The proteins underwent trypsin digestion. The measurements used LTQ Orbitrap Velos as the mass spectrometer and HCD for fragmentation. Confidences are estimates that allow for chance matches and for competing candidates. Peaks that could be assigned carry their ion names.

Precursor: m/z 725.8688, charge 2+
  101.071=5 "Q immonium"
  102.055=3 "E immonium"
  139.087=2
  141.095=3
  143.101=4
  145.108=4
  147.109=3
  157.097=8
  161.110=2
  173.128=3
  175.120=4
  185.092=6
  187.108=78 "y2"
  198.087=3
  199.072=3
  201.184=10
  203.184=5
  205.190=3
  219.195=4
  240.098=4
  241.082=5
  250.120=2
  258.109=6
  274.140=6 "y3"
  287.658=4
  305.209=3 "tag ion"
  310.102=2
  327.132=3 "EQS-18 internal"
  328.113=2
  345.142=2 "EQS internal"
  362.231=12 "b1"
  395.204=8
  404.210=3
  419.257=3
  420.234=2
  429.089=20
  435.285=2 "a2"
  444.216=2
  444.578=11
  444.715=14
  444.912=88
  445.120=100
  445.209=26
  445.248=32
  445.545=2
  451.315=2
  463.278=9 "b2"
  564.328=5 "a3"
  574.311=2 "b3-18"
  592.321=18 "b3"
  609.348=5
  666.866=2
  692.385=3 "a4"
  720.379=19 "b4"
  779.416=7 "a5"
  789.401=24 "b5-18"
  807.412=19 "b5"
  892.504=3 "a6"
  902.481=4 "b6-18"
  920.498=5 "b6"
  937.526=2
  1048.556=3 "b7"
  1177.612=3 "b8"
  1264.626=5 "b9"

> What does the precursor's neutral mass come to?
1449.723 Da [(m/z − 1.00728) × 2].

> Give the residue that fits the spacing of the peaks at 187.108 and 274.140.
A gap of 87.032 fits serine (S), residue mass 87.032.

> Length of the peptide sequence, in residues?
11 residues long.

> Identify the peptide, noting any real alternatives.
[+304.2054]-GTEQSLQESPA
How sure: 99%

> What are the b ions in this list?
b1, b2, b3, b4, b5, b6, b7, b8 and b9.